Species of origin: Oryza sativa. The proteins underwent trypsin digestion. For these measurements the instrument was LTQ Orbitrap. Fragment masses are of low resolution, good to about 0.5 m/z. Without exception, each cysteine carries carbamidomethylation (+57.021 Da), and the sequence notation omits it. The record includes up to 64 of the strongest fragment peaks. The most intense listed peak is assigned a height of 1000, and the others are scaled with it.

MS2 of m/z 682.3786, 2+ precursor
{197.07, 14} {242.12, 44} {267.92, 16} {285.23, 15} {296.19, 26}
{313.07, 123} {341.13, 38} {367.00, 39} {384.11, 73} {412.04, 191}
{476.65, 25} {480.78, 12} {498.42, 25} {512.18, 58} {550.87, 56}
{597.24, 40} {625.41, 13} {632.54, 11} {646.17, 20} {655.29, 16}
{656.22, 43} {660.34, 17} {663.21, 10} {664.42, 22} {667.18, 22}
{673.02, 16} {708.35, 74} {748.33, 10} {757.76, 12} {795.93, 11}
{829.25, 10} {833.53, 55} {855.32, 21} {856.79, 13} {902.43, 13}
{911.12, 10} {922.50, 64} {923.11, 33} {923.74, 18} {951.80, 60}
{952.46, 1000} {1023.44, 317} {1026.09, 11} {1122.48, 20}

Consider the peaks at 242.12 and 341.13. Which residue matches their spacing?
Peak-to-peak difference 99.01; matches valine (V), residue mass 99.07.

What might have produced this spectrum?
1) VAAVAPFPLCYR | high

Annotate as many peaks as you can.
{"242.12": "b3", "313.07": "a4", "341.13": "b4", "384.11": "a5", "412.04": "b5", "476.65": "y7²⁺", "512.18": "y8²⁺", "597.24": "y10²⁺", "656.22": "b7", "708.35": "y5", "855.32": "y6", "952.46": "y7", "1023.44": "y8", "1122.48": "y9"}

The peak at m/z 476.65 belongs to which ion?
The ion observed at m/z 476.65 is y7²⁺. It represents the last 7 residues (PFPLCYR), charge 2+.